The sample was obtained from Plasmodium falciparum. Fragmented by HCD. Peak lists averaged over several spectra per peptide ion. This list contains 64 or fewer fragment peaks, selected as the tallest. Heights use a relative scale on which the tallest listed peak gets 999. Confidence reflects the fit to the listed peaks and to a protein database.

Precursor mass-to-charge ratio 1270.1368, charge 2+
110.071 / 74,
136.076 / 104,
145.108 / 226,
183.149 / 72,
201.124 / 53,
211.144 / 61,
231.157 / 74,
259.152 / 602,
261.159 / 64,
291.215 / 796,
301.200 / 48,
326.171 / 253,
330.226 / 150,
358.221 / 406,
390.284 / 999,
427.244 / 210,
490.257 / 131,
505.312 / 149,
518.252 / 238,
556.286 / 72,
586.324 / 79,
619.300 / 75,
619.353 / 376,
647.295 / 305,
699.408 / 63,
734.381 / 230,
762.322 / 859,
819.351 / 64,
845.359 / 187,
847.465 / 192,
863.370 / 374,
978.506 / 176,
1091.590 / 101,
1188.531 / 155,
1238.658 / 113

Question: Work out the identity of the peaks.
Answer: [(291.215, "y1 +K(itraq4)"), (390.284, "y2 +V"), (505.312, "y3 +D"), (619.353, "y4 +N"), (734.381, "y5 +D"), (847.465, "y6 +L"), (978.506, "y7 +M"), (1091.590, "y8 +L"), (1238.658, "y9 +F"), (259.152, "b1 +(itraq4)-N"), (358.221, "b2 +V"), (518.252, "b3 +C(cam)"), (647.295, "b4 +E"), (762.322, "b5 +D"), (863.370, "b6 +T"), (1188.531, "b9 +PLD"), (845.359, "b6-H2O"), (231.157, "a1"), (330.226, "a2"), (490.257, "a3"), (619.300, "a4"), (183.149, "int. PL-CO"), (211.144, "int. PL"), (261.159, "int. IF"), (326.171, "int. PLD"), (586.324, "int. PLDIF"), (699.408, "int. PLDIFL"), (145.108, "tag ion")]

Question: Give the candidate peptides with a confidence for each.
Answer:
1. (itraq4)-NVC(cam)EDTPLDIFLMLDNDVK(itraq4) (0.99)

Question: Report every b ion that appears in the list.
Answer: b1, b2, b3, b4, b5, b6 and b9.